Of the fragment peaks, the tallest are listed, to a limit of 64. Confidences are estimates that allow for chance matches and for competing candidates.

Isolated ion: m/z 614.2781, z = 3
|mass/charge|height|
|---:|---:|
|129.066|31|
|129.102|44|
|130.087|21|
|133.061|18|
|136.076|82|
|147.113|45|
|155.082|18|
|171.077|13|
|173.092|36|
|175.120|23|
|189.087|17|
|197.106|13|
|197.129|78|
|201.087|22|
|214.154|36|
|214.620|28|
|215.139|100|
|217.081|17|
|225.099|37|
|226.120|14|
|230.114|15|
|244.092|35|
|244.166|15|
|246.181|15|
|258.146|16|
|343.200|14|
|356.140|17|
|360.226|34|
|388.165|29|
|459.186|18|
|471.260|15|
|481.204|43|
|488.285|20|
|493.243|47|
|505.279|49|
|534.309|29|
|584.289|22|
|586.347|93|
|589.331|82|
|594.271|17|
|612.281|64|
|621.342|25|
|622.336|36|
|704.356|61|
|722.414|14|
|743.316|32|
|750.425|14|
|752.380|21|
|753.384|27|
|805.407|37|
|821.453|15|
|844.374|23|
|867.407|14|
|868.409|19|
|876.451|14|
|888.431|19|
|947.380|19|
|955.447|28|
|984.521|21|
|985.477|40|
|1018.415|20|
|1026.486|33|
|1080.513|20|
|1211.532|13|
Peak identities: y1-H2O at 129.10 | y1-NH3 at 130.09 | imm. Y at 136.08 | y1 at 147.11 | a2 at 215.14 | y2 at 246.18 | y3-NH3 at 343.20 | internal-SHM at 356.14 | y3 at 360.23 | internal-YSH at 388.17 | internal-DTQN at 459.19 | y4-NH3 at 471.26 | y4 at 488.29 | y5 at 589.33 | b5-H2O at 612.28 | y6 at 704.36 | b6-H2O at 743.32 | y7 at 805.41 | b7-H2O at 844.37 | y8 at 876.45 | b8-H2O at 947.38 | b9-H2O at 1018.42 | y10 at 1080.51 | y11 at 1211.53
Suggested sequence: EIYSHMTCATDTQNVK
Probability: 0.99
Mods: none
Error: -0.4 ppm
Explained intensity: 43%
Cleavages seen: 10 of 15
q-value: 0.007
Residues whose order the peaks leave open: E1-H5, T7-C8

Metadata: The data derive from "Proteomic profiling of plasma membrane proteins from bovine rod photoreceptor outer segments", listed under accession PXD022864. Species listed for the study: Bos taurus and Mus musculus. The sample: material: retina serial section; section number: 6. The protease used was trypsin. Fragmentation was carried out by HCD, with Q Exactive HF as the instrument.